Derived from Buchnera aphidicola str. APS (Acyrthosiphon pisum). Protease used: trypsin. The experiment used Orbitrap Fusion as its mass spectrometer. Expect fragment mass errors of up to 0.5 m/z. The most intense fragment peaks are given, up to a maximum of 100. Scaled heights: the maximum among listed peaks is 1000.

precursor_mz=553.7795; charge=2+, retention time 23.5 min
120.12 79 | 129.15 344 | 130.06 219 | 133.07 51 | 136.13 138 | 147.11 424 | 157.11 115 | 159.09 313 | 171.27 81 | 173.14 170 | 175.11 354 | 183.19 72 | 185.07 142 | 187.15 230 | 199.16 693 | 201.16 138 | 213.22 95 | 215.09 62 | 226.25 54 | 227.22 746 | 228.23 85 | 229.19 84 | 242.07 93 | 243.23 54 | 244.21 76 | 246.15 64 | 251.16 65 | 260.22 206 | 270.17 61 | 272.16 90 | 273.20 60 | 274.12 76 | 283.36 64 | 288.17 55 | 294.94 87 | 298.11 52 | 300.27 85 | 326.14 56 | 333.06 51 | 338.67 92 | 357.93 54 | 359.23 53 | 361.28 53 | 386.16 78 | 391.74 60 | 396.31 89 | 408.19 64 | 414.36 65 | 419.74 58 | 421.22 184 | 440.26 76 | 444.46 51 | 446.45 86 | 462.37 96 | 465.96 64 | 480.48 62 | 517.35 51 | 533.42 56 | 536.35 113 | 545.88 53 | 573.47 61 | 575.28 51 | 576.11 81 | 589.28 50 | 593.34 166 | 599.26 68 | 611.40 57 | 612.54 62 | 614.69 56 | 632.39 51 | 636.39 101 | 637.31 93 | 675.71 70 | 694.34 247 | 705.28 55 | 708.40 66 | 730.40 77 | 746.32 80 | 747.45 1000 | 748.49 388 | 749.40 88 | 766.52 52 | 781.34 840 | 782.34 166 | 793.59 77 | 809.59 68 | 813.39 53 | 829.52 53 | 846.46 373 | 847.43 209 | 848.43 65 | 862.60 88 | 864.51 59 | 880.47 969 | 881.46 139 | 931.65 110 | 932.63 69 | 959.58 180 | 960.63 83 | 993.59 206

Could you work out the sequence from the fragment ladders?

Neutral precursor mass: 1105.544 Da, from m/z 553.7795 at charge 2+.

y series (read from the C-terminus; start 19.018, water plus a proton):
y1 175.11: +156.09 = R
y3 421.22: +246.11 = a gap (could be D + M, or F + V, or M(+15.99) + V, in either order)
y4 536.35: +115.13 = D
y5 593.34: +56.99 = G
y6 694.34: +101.00 = T
y7 781.34: +87.00 = S
y8 880.47: +99.13 = V
y9 993.59: +113.12 = L/I
Last y -> MH+ (whole peptide): 112.96 = L/I

These steps get as far as LLVSTGD<246.11>R, leaving the gaps open. Leu and Ile weigh the same, so both are written L.

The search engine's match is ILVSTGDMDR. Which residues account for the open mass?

MD accounts for the 246.11 gap (calc. 246.067).
The whole peptide comes to 1105.544 Da, against 1105.544 measured.

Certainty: 99%
Peak annotations: 157.11 (y1-H2O); 175.11 (y1); 199.16 (a2); 227.22 (b2); 272.16 (y2-H2O); 421.22 (y3); 536.35 (y4); 575.28 (y5-H2O); 593.34 (y5); 694.34 (y6); 781.34 (y7); 782.34 (y7 iso1); 880.47 (y8); 881.46 (y8 iso1); 993.59 (y9)